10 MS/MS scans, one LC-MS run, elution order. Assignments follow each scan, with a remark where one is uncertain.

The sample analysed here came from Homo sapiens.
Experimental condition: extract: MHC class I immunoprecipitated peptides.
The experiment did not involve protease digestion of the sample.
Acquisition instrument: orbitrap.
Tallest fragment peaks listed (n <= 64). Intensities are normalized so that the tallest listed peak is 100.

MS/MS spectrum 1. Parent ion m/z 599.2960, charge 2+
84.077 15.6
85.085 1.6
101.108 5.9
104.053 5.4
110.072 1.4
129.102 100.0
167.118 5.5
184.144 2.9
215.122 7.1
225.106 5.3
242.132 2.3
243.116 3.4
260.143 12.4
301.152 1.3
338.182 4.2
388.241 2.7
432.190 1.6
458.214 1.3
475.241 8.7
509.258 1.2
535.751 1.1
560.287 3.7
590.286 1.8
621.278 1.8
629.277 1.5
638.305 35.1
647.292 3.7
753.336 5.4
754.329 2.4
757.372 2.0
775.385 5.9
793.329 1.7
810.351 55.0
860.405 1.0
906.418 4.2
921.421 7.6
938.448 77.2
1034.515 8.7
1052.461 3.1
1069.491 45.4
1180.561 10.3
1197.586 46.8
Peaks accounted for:
y2 +RY: 338.182
y3 +H: 475.241
y4 +Y: 638.305
y5 +D: 753.336
y6 +G: 810.351
y7 +K: 938.448
y8 +M: 1069.491
b2 +KM: 260.143
b3 +K: 388.241
b5 +GD: 560.287
b7 +YH: 860.405
y3-NH3: 458.214
y4-NH3: 621.278
y6-NH3: 793.329
y7-NH3: 921.421
y8-NH3: 1052.461
b2-H2O: 242.132
b2-NH3: 243.116
a1: 101.108
parent-H2O++: 590.286
parent: 1197.586
int(KGD): 301.152
int(MKGD): 432.190
imm. M: 104.053
imm. H: 110.072
Candidate peptides:
* KMKGDYHRY | very high, 99%
PTMs: none | Bond coverage: 7 of 8 | Observed mass: 1196.577 Da | Residues whose order the peaks leave open: R8-Y9

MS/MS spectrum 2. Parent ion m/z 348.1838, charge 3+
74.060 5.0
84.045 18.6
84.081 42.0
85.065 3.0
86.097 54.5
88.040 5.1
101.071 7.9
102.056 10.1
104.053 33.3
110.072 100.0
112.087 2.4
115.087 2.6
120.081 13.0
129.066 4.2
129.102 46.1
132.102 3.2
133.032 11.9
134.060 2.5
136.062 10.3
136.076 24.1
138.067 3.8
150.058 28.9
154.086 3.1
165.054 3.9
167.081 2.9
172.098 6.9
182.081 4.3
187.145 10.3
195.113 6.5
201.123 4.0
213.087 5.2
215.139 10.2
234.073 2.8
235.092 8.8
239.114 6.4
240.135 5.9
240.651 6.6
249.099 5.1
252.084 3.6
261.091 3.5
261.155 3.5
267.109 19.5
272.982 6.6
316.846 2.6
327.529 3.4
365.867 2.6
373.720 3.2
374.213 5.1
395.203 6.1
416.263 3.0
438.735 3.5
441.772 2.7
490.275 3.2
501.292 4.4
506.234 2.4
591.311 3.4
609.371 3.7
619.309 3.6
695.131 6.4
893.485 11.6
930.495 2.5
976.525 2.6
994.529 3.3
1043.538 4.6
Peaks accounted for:
y1 +M: 150.058
b2 +HE: 267.109
b2++: 134.060
b3 +K: 395.203
b7: 893.485
y2-H2O: 261.091
b2-H2O: 249.099
b4-H2O: 490.275
b6-H2O++: 373.720
b6-NH3++: 374.213
b7-NH3++: 438.735
a2: 239.114
imm. E-H2O: 84.045
imm. K-NH3: 84.081
imm. L/I: 86.097
imm. Q: 101.071
imm. E: 102.056
imm. M: 104.053
imm. H: 110.072
Candidate peptides:
* HEKIKQEM | moderate, 80%
Observed mass: 1041.530 Da

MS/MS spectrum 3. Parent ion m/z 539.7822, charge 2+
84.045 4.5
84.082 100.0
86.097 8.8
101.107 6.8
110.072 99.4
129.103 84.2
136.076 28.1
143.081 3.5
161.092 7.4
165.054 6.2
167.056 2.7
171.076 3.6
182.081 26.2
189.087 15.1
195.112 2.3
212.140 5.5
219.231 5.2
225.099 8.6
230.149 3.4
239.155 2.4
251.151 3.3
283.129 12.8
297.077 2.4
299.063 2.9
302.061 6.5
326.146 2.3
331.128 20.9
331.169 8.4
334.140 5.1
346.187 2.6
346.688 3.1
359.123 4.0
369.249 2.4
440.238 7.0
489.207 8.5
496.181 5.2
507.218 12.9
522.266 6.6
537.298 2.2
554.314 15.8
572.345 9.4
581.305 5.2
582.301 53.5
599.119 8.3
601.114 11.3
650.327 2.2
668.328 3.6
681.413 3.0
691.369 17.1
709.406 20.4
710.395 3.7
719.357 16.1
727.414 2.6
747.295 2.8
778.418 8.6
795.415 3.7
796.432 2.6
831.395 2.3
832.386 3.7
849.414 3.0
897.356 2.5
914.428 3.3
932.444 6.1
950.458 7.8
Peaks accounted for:
y1 +Y: 182.081
y2 +T: 283.129
y4 +HS: 507.218
y7 +QTI: 849.414
y8 +T: 950.458
b2 +KT: 230.149
b5 +QTI: 572.345
b6 +H: 709.406
b7 +S: 796.432
y4-H2O: 489.207
y7-H2O: 831.395
y7-NH3: 832.386
y8-H2O: 932.444
b2-H2O: 212.140
b6-NH3++: 346.688
b7-H2O: 778.418
b8-H2O++: 440.238
a1: 101.107
int(HST): 326.146
imm. Q-NH3: 84.045
imm. K-NH3: 84.082
imm. L/I: 86.097
imm. H: 110.072
imm. Y: 136.076
Candidate peptides:
* KTQTIHSTY | very high, 99%
PTMs: none | Bond coverage: 6 of 8 | Observed mass: 1077.550 Da | Residues whose order the peaks leave open: Q3-I5

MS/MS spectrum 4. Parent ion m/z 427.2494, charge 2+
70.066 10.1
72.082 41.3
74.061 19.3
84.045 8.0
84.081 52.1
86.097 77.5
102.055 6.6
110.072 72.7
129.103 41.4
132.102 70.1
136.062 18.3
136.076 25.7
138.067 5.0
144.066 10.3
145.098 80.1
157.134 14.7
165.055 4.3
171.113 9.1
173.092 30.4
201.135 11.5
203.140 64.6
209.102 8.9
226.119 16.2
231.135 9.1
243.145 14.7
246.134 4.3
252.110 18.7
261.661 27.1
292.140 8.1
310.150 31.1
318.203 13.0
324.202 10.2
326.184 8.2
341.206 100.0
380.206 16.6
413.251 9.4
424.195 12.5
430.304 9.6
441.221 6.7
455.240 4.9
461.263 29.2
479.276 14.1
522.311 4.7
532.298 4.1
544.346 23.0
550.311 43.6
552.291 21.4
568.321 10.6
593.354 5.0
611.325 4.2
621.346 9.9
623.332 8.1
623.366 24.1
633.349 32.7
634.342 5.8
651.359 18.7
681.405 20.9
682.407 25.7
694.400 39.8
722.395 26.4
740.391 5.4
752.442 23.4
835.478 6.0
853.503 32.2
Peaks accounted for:
y1 +L: 132.102
y2 +A: 203.140
y4 +KV: 430.304
y5 +N: 544.346
y6 +H: 681.405
y6++: 341.206
y7 +A: 752.442
b2 +TA: 173.092
b3 +H: 310.150
b4 +N: 424.195
b5 +K: 552.291
b6 +V: 651.359
b6++: 326.184
b7 +A: 722.395
b3-H2O: 292.140
b6-H2O: 633.349
a1: 74.061
a2: 145.098
a6: 623.366
a7: 694.400
int(VA): 171.113
int(AH): 209.102
int(NK): 243.145
int(HN): 252.110
int(HNK): 380.206
int(NKVA): 413.251
int(HNKV): 479.276
imm. V: 72.082
imm. K-NH3: 84.081
imm. L/I: 86.097
imm. H: 110.072
Candidate peptides:
* TAHNKVAL | very high, 99%
PTMs: none | Bond coverage: 7 of 7 | Observed mass: 852.484 Da | Residues whose order the peaks leave open: none

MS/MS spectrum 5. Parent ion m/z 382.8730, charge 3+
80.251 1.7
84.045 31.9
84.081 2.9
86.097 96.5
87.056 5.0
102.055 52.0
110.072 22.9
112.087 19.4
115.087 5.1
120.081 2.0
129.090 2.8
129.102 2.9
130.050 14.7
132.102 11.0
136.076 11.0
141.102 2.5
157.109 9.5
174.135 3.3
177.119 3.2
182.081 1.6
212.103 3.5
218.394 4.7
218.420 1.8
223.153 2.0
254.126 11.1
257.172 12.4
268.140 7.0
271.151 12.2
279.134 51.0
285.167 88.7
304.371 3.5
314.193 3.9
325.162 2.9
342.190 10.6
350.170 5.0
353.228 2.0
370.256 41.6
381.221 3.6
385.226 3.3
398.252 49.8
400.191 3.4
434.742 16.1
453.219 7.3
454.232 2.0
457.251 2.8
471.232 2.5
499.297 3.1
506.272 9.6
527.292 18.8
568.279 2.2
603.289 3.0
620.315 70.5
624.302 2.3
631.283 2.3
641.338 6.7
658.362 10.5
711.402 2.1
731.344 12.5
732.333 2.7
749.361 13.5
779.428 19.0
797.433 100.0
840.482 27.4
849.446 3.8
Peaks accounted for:
y1 +Y: 182.081
y2 +P: 279.134
y3 +A: 350.170
y4 +R: 506.272
y5 +N: 620.315
y6 +E: 749.361
b2 +RQ: 285.167
b3 +L: 398.252
b4 +E: 527.292
b5 +N: 641.338
b6 +R: 797.433
b7++ +A: 434.742
y5-NH3: 603.289
y6-H2O: 731.344
y6-NH3: 732.333
b2-NH3: 268.140
b3-NH3: 381.221
b5-NH3: 624.302
b6-H2O: 779.428
a2: 257.172
a3: 370.256
a4: 499.297
int(NR): 271.151
int(NRA): 342.190
int(ENR): 400.191
int(ENRA): 471.232
imm. E-H2O: 84.045
imm. L/I: 86.097
imm. N: 87.056
imm. E: 102.055
imm. R-NH3: 112.087
imm. Y: 136.076
Candidate peptides:
* RQLENRAPY | very high, 99%
PTMs: none | Bond coverage: 7 of 8 | Observed mass: 1145.597 Da | Residues whose order the peaks leave open: R1-Q2

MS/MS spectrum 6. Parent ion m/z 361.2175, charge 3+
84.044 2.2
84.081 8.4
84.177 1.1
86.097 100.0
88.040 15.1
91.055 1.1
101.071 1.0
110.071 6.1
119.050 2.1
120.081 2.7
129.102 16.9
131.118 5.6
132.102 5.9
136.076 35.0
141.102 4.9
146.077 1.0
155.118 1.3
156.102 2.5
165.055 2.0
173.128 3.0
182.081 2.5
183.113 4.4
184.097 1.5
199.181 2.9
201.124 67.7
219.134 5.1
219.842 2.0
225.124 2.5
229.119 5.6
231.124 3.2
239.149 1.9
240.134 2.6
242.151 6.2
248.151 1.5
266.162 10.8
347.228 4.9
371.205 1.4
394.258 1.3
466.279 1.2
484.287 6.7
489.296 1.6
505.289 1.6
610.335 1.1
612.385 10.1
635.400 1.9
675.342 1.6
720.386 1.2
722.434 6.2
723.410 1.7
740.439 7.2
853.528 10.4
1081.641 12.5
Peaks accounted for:
y1 +I: 132.102
y2 +S: 219.134
y3 +K: 347.228
y4 +H: 484.287
y5 +K: 612.385
y6 +Q: 740.439
y7 +I: 853.528
b2 +DL: 229.119
y4-H2O: 466.279
y6-H2O: 722.434
y6-NH3: 723.410
a1: 88.040
a2: 201.124
parent: 1081.641
int(IQ): 242.151
int(KH): 266.162
int(KHK): 394.258
imm. Q-NH3: 84.044
imm. K-NH3: 84.081
imm. L/I: 86.097
imm. Q: 101.071
imm. H: 110.071
Candidate peptides:
* DLIQKHKSI | very high, 99%
PTMs: none | Bond coverage: 7 of 8 | Observed mass: 1080.631 Da | Residues whose order the peaks leave open: D1-L2

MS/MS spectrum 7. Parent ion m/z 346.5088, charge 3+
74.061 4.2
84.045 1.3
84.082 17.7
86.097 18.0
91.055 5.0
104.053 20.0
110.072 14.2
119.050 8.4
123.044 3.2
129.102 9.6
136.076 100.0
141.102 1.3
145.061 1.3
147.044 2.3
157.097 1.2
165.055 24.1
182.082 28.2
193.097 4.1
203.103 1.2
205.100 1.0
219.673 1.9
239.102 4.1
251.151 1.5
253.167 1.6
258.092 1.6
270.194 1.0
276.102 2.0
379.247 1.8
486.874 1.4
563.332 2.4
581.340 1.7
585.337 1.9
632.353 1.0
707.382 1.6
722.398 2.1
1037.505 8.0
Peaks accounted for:
y1 +Y: 182.082
y2 +G: 239.102
b3 +KIH: 379.247
b5 +TT: 581.340
b5-H2O: 563.332
parent: 1037.505
int(SG): 145.061
int(TT): 203.103
int(IH): 251.151
int(MSG-H2O): 258.092
int(MSG): 276.102
imm. T: 74.061
imm. K-NH3: 84.082
imm. L/I: 86.097
imm. M: 104.053
imm. H: 110.072
imm. Y: 136.076
Candidate peptides:
* KIHTTMSGY | very high, 98%
PTMs: none | Bond coverage: 4 of 8 | Observed mass: 1036.505 Da | Residues whose order the peaks leave open: K1-H3, M6-S7

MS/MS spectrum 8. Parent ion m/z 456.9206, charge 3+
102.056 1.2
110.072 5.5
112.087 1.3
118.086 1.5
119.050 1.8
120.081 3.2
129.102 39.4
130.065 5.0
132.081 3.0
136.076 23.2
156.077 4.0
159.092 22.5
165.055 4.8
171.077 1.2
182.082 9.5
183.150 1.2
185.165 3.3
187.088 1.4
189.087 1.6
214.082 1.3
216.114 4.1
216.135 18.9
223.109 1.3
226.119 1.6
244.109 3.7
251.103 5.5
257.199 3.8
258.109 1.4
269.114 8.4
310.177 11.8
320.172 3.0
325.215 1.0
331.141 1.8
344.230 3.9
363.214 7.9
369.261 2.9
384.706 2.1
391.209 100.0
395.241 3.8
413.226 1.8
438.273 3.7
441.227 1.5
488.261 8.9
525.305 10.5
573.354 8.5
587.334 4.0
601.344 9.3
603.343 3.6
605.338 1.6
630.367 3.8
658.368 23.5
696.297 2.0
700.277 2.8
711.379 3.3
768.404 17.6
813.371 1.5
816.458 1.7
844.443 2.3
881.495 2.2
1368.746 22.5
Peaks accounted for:
y1 +Y: 182.082
y2 +K: 310.177
y3 +K: 438.273
y4 +S: 525.305
y5 +W: 711.379
y6 +G: 768.404
y6++: 384.706
y7 +L: 881.495
b2 +RY: 320.172
b3 +A: 391.209
b4 +P: 488.261
b5 +L: 601.344
b6 +G: 658.368
b7 +W: 844.443
a3: 363.214
a5: 573.354
a7: 816.458
parent: 1368.746
int(GW-CO): 216.114
int(SK): 216.135
int(GW): 244.109
int(KK): 257.199
int(GWS): 331.141
int(SKK): 344.230
imm. R-NH3: 112.087
imm. Y: 136.076
imm. W: 159.092
Candidate peptides:
* RYAPLGWSKKY | very high, 99%
PTMs: none | Bond coverage: 9 of 10 | Observed mass: 1367.740 Da | Residues whose order the peaks leave open: R1-Y2

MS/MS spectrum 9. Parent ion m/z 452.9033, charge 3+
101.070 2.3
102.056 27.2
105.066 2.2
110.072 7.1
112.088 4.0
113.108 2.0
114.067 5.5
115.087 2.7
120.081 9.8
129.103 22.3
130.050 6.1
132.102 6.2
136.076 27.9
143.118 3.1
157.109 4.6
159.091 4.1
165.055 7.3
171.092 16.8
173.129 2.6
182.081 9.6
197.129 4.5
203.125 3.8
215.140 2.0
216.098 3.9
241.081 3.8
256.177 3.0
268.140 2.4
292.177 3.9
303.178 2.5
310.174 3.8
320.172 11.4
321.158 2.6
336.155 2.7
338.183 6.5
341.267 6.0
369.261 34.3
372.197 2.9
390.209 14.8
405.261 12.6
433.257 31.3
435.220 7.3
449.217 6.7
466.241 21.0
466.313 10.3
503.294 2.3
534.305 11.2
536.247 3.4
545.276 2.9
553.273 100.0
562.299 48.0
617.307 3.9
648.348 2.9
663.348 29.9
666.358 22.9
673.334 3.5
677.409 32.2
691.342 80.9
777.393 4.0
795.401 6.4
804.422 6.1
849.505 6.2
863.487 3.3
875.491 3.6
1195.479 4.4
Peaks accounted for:
y1 +Y: 182.081
y2 +R: 338.183
y3 +Q: 466.241
y4 +S: 553.273
y5 +L: 666.358
y6 +E: 795.401
b2 +RY: 320.172
b3 +L: 433.257
b4 +E: 562.299
b5 +E: 691.342
b6 +L: 804.422
y2-NH3: 321.158
y3-NH3: 449.217
y4-NH3: 536.247
y5-H2O: 648.348
y6-H2O: 777.393
b4-NH3: 545.276
b5-H2O: 673.334
a2: 292.177
a3: 405.261
a4: 534.305
a5: 663.348
int(SQ): 216.098
int(SQR): 372.197
imm. Q: 101.070
imm. E: 102.056
imm. R-NH3: 112.088
imm. Y: 136.076
Candidate peptides:
* RYLEELSQRY | very high, 99%
PTMs: none | Bond coverage: 8 of 9 | Observed mass: 1355.688 Da | Residues whose order the peaks leave open: R1-Y2

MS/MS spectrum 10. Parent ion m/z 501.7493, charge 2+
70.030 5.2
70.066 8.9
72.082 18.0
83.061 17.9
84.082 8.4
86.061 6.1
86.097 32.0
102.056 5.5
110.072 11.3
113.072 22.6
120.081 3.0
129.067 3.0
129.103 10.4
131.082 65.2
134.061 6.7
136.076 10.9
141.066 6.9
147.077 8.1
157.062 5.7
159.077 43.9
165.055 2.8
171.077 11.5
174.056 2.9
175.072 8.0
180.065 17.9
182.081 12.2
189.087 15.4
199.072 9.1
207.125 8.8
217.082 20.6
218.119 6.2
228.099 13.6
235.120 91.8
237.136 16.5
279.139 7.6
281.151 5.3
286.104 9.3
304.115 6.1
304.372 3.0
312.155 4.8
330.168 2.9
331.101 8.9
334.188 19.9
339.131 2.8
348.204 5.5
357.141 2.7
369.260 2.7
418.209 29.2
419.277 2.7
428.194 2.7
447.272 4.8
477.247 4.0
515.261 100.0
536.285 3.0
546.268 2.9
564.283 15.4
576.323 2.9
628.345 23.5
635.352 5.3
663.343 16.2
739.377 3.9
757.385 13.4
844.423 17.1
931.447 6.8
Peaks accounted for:
y1 +Y: 182.081
y2 +V: 281.151
y3 +H: 418.209
y4 +P: 515.261
y5 +L: 628.345
y6 +E: 757.385
y7 +S: 844.423
y8 +S: 931.447
b2 +AS: 159.077
y6-H2O: 739.377
b2-H2O: 141.066
b3-H2O: 228.099
b4-H2O: 357.141
a2: 131.082
int(SS-CO): 147.077
int(SS-H2O): 157.062
int(SS): 175.072
int(SE-CO): 189.087
int(SE-H2O): 199.072
int(PH-CO): 207.125
int(SE): 217.082
int(PH): 235.120
int(HV): 237.136
int(SSE-H2O): 286.104
int(SSE): 304.115
int(SEL-H2O): 312.155
int(SEL): 330.168
int(PHV): 334.188
int(LPH): 348.204
int(LPHV): 447.272
int(ELPH): 477.247
imm. P: 70.066
imm. V: 72.082
imm. L/I: 86.097
imm. E: 102.056
imm. H: 110.072
imm. Y: 136.076
Candidate peptides:
* ASSELPHVY | very high, 99%
PTMs: none | Bond coverage: 8 of 8 | Observed mass: 1001.484 Da | Residues whose order the peaks leave open: none